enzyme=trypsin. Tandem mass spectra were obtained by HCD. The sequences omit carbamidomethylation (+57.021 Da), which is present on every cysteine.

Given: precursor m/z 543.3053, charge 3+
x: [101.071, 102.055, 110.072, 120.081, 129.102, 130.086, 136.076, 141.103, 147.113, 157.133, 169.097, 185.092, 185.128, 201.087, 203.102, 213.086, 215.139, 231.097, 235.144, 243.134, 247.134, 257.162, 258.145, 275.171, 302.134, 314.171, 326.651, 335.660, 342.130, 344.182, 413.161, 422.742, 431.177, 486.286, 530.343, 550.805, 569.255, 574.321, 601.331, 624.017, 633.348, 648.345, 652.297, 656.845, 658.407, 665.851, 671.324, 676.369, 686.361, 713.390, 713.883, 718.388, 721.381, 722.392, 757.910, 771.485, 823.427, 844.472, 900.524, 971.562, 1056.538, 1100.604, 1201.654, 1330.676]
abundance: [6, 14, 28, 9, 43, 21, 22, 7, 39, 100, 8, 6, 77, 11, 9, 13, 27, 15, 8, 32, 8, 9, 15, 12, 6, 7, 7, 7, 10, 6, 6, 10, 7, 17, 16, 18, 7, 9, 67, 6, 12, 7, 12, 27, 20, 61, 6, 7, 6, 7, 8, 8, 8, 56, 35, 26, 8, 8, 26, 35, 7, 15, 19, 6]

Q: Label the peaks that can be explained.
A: 147.113 is y1 +K, 275.171 is y2 +Q, 530.343 is y4 +RV, 771.485 is y6 +LQ, 900.524 is y7 +E, 971.562 is y8 +A, 486.286 is y8 2+, 1100.604 is y9 +E, 550.805 is y9 2+, 1201.654 is y10 +T, 601.331 is y10 2+, 665.851 is y11 2+ +E, 722.392 is y12 2+ +I, 757.910 is y13 2+ +A, 185.128 is b2 +LA, 129.102 is y1-H2O, 130.086 is y1-NH3, 258.145 is y2-NH3, 257.162 is y4-NH3 2+, 656.845 is y11-H2O 2+, 713.390 is y12-H2O 2+, 713.883 is y12-NH3 2+, 157.133 is a2, 201.087 is int(EA), 203.102 is int(ET-CO), 213.086 is int(ET-H2O), 215.139 is int(IE-CO), 231.097 is int(ET), 243.134 is int(IE), 302.134 is int(TEA), 314.171 is int(AIE), 344.182 is int(IET), 431.177 is int(ETEA), 101.071 is Imm-Q, 102.055 is Imm-E

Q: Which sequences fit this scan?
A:
  LAIETEAELQRVQK (prob. 0.99)

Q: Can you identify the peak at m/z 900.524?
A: mz=900.524; ion=y7; description=the last 7 residues (ELQRVQK), charge 1+

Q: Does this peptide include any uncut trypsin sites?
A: n = 1; after R11.

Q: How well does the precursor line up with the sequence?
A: theoretical_mz=543.3053; error=0.0 ppm.

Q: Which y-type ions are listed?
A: y1, y2, y4, y6, y7, y8, y9, y10, y11, y12 and y13.